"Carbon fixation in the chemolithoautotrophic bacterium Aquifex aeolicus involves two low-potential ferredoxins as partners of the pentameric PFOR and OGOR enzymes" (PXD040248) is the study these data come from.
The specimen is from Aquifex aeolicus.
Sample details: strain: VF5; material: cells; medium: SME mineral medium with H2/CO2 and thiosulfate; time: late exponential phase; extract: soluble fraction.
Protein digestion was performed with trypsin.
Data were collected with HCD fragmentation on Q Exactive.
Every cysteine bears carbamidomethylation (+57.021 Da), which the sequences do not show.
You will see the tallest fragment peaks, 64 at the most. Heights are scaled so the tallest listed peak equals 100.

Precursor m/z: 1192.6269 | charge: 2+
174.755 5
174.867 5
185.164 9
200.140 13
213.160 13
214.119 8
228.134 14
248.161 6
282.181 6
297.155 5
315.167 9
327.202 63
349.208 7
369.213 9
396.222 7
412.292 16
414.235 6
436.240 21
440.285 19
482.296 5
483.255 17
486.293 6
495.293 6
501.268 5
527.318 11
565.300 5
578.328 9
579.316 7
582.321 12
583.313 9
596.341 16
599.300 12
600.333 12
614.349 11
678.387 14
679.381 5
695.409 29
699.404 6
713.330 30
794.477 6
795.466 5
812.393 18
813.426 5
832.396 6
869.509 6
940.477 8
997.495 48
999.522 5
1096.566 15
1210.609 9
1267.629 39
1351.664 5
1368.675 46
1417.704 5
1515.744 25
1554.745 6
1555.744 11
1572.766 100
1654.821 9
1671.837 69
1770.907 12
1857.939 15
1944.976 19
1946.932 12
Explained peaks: 248.161 [y2]; 349.208 [y3]; 436.240 [y4]; 599.300 [y5]; 940.477 [y8]; 997.495 [y9]; 1096.566 [y10]; 1210.609 [y11]; 1267.629 [y12]; 1368.675 [y13]; 1515.744 [y14]; 1572.766 [y15]; 1671.837 [y16]; 1770.907 [y17]; 1857.939 [y18]; 1944.976 [y19]; 213.160 [b2]; 327.202 [b3]; 440.285 [b4]; 527.318 [b5]; 614.349 [b6]; 869.509 [b9]; 1554.745 [y15-H2O]; 1555.744 [y15-NH3]; 1654.821 [y16-NH3]; 596.341 [b6-H2O]; 695.409 [b7-H2O]; 794.477 [b8-H2O]; 795.466 [b8-NH3]; 185.164 [a2]; 412.292 [a4]; 200.140 [internal NI-CO]; 214.119 [internal VN]; 228.134 [internal NI]; 297.155 [internal NIS-H2O]; 315.167 [internal NIS]; 414.235 [internal VNIS]
Shortlist: {"IVNISSVVGFTGNVGQVNYSTTK": "high"}
Elemental formula: C105H170N28O35 | Precursor mass error: +0.4 ppm | Bonds covered: 18 of 22 | From protein: 3-oxoacyl-[acyl-carrier-protein] reductase FabG (fabG, O67610) | Order taken from the database: I1-V2, Q16-N18, T22-K23